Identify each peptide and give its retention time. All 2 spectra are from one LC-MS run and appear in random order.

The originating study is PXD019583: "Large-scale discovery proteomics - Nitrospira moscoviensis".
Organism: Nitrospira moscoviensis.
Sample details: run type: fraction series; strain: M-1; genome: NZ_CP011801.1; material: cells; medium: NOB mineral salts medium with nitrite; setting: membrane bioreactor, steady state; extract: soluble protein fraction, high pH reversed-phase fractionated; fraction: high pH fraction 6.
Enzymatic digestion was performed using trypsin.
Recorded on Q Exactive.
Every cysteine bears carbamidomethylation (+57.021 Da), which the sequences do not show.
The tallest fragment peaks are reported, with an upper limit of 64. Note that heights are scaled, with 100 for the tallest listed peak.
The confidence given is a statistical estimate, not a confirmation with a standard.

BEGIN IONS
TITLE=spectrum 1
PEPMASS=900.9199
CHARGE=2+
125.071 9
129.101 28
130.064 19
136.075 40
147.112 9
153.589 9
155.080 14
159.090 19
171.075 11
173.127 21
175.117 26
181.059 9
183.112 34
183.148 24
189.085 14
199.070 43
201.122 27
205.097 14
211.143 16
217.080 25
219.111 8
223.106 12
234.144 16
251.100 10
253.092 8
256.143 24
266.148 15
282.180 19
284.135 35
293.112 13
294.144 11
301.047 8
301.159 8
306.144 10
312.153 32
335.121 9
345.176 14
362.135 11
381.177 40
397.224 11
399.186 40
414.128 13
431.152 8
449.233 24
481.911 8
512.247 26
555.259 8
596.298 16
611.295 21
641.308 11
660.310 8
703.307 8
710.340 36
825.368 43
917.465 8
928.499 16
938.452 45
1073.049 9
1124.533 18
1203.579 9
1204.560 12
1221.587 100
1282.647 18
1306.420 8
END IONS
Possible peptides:
1) ESLSYPWLN[Deamidated]NFSQSK (95%)
Peak labels: {"147.112": "y1", "234.144": "y2", "449.233": "y4", "596.298": "y5", "710.340": "y6", "825.368": "y7", "938.452": "y8", "1124.533": "y9", "1221.587": "y10", "611.295": "y10 2+", "217.080": "b2", "129.101": "y1-H2O", "345.176": "y3-NH3", "1203.579": "y10-H2O", "1204.560": "y10-NH3", "199.070": "b2-H2O", "312.153": "b3-H2O", "399.186": "b4-H2O", "189.085": "a2", "173.127": "internal-SL-CO", "183.112": "internal-SL-H2O", "201.122": "internal-SL", "223.106": "internal-SY-CO", "251.100": "internal-SY", "256.143": "internal-PW-CO", "284.135": "internal-PW", "397.224": "internal-PWL", "512.247": "internal-PWLN[Deamidated]", "136.075": "immonium Y", "159.090": "immonium W"}
Retention time: 86.0 min

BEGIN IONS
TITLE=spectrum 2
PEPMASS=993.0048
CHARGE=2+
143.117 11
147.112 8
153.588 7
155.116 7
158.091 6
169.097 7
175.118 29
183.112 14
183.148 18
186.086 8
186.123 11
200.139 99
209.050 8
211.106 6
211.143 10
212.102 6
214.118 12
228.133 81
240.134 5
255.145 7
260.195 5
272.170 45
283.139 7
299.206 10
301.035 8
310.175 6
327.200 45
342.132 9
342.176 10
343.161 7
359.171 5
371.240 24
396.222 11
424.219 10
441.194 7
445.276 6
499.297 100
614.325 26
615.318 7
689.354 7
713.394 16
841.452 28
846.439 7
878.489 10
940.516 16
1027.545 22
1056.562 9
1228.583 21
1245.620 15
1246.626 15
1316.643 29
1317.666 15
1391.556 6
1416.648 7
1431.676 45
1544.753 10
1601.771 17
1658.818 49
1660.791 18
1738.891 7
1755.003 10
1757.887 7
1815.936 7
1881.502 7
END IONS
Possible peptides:
1) NLVGGIDAW[Dioxidation]SVQVDGAVPR (90%)
Peak labels: {"175.118": "y1", "272.170": "y2", "371.240": "y3", "499.297": "y5", "614.325": "y6", "713.394": "y7", "841.452": "y8", "940.516": "y9", "1027.545": "y10", "1245.620": "y11", "1316.643": "y12", "1431.676": "y13", "1544.753": "y14", "1601.771": "y15", "1658.818": "y16", "1757.887": "y17", "228.133": "b2", "327.200": "b3", "158.091": "y1-NH3", "255.145": "y2-NH3", "1228.583": "y11-NH3", "211.106": "b2-NH3", "310.175": "b3-NH3", "424.219": "b5-NH3", "200.139": "a2", "299.206": "a3", "214.118": "internal-VGG", "343.161": "internal-QVD", "1246.626": "y11 isotope"}
Retention time: 85.3 min